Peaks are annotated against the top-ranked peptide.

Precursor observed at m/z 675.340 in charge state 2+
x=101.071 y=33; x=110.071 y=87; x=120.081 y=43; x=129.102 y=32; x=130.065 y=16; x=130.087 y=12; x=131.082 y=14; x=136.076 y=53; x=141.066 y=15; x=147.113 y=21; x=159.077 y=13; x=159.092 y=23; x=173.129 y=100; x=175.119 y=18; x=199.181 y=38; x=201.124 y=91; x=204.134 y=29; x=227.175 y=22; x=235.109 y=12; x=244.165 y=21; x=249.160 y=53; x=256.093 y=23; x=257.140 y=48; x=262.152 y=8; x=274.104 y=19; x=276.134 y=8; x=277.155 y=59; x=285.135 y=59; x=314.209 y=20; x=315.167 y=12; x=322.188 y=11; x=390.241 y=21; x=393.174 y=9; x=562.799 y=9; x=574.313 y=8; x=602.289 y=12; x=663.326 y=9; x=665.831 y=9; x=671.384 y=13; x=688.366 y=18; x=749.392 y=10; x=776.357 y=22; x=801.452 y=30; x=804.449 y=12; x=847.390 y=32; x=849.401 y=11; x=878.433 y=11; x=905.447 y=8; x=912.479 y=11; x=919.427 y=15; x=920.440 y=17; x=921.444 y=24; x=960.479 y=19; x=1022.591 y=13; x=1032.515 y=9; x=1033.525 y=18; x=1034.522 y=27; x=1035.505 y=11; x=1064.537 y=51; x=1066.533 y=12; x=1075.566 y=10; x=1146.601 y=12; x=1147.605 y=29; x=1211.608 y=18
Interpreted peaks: 147.11 y1, 204.13 y2, 574.31 y5, 688.37 y6, 801.45 y7, 159.08 b2, 274.10 b3, 776.36 b7, 129.10 y1-H2O, 130.09 y1-NH3, 315.17 y3-H2O, 912.48 y8-NH3, 141.07 b2-H2O, 256.09 b3-H2O, 131.08 a2, 101.07 imm. Q, 120.08 imm. F
Match: GTDFQLNQLEGK
Estimated confidence: high
Modified residues: none
Theoretical neutral mass: 1348.6623 Da
Intensity explained: 23%
Backbone bonds with an ion: 7 of 11
Neutral mass: 1348.665 Da
Order taken from the database: G1-T2, F4-Q5, Q8-E10
Likely also present: HFSVEGQLEFR (2+, m/z 674.84): 175.12 y1, 285.14 b2, 322.19 y2, 749.39 y6, 878.43 y7, 1064.54 y9, 1211.61 y10

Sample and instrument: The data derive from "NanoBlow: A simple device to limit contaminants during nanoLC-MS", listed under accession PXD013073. The sample derives from Mus musculus. Sample details: material: brain tryptic digest; dose: 100 ng peptide injected. Digestion enzyme: trypsin. Spectra were acquired by HCD fragmentation; the instrument was Q Exactive.